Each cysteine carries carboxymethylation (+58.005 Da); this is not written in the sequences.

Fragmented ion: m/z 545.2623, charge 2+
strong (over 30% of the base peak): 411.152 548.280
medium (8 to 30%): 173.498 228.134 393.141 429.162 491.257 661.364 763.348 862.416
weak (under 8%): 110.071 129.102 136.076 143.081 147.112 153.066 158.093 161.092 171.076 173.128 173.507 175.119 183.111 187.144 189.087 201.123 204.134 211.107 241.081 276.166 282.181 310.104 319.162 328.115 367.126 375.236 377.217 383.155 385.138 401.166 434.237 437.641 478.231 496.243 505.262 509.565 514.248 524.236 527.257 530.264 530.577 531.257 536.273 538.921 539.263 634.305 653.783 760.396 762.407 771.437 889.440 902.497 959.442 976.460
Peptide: (pyro)-QESTLGGGTTR, 99%
Formula: C43H72N14O19
Theoretical neutral mass: 1088.5098 Da
Precursor mass error: +0.2 ppm
Intensity explained: 61%
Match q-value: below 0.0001
Identified fragments:
175.119 → y1
276.166 → y2
377.217 → y3
434.237 → y4
491.257 → y5
548.280 → y6
661.364 → y7
762.407 → y8
241.081 → b2
328.115 → b3
429.162 → b4
158.093 → y1-NH3
530.264 → y6-H2O
531.257 → y6-NH3
310.104 → b3-H2O
411.152 → b4-H2O
524.236 → b5-H2O
401.166 → a4
161.092 → int. ST-CO
171.076 → int. ST-H2O
189.087 → int. ST
228.134 → int. LGG

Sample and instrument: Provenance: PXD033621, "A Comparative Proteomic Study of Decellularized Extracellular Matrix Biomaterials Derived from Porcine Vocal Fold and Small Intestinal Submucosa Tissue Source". Origin (species): Sus scrofa. Conditions of this sample: material: vocal fold; treatment: native (not decellularized). The protease here was trypsin. Instrument for these spectra: Orbitrap Fusion.